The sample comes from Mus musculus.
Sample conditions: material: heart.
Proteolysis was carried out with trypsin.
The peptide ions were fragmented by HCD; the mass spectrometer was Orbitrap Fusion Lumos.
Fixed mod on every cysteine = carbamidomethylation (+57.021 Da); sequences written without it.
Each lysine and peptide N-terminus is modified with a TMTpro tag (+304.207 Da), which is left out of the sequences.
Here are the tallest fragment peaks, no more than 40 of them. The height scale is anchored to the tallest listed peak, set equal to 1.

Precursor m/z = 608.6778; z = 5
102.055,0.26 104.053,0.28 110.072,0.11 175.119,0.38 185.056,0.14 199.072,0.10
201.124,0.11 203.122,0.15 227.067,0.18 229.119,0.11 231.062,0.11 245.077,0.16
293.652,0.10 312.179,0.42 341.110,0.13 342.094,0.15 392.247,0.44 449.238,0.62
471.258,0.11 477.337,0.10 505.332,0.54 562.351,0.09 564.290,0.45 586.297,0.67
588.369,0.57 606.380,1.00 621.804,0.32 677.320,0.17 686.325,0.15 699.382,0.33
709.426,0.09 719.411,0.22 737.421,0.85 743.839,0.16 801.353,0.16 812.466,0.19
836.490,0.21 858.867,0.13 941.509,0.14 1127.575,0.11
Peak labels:
175.119  y1
312.179  y2
449.238  y3
586.297  y4
293.652  y4²⁺
699.382  y5
812.466  y6
941.509  y7
471.258  y7²⁺
1127.575  y9
564.290  y9²⁺
621.804  y10²⁺
686.325  y11²⁺
743.839  y12²⁺
801.353  y13²⁺
858.867  y14²⁺
392.247  b1
505.332  b2
606.380  b3
737.421  b4
836.490  b5
677.320  y11-H2O²⁺
588.369  b3-H2O
719.411  b4-H2O
477.337  a2
709.426  a4
201.124  int(VE-CO)
227.067  int(ED-H2O)
229.119  int(VE)
231.062  int(DD)
245.077  int(ED)
102.055  imm E
104.053  imm M
110.072  imm H
Peptide call: SLTMVEDNEDDDEDGEELLHHHR (confidence 99%)
Explained intensity: 93%
Cleavages seen: 18 of 22
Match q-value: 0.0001
Measured neutral mass: 3038.353 Da